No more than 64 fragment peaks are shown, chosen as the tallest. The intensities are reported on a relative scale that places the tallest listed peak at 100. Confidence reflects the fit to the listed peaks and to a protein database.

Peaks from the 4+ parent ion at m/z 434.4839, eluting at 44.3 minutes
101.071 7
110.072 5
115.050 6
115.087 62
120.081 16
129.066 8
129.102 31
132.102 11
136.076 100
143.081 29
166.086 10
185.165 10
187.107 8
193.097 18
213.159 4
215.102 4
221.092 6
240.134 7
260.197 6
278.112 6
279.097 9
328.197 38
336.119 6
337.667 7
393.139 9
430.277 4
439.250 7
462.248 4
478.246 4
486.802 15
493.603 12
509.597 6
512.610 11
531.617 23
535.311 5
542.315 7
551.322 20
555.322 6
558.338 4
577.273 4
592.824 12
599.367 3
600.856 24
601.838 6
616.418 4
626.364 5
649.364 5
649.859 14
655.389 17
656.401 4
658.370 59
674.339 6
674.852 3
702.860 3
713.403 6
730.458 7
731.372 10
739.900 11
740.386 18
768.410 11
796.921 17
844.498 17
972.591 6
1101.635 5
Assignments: imm. Y (136.076), a2 (115.087), y11²⁺ (658.370), b2 (143.081), y10²⁺ (600.856), y14³⁺ (531.617), y9²⁺ (551.322), int(GY-CO) (193.097), y14²⁺ (796.921), y7 (844.498), y8²⁺ (486.802), y11-NH3²⁺ (649.859), y12³⁺ (493.603), y1 (132.102), y13³⁺ (512.610), y12²⁺ (739.900), y13²⁺ (768.410), int(YD) (279.097), int(GGYD) (393.139), int(AG) (129.066), int(DV-CO) (187.107), int(AG-CO) (101.071), y6 (730.458), y11³⁺ (439.250), y9-H2O²⁺ (542.315), int(GYD) (336.119), int(GGY) (278.112), y8 (972.591), int(GG) (115.050), y2 (260.197), int(GY) (221.092), y11-H2O²⁺ (649.364), y9 (1101.635), int(DV) (215.102), y5 (616.418)
Top hit: AAGGYDVEKNNSRIKL
Confidence in the match: 0.99
Elemental formula: C74H123N23O25
Monoisotopic mass: 1733.9060 Da
Mass error: +0.3 ppm
Explained intensity: 69%
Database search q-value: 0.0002
Taxon: Homo sapiens
Residues whose order the peaks leave open: S12-I14

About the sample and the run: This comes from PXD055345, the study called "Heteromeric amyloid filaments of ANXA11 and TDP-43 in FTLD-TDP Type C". Sample from Homo sapiens. The sample: material: prefrontal cortex, sarkosyl-insoluble filament extract; clinical group: FTLD-TDP type C; extract: sarkosyl-insoluble, chymotrypsin digest; fraction: 3. Digestion protease: chymotrypsin. Instrument used: Q Exactive Plus. Fragmentation used: HCD.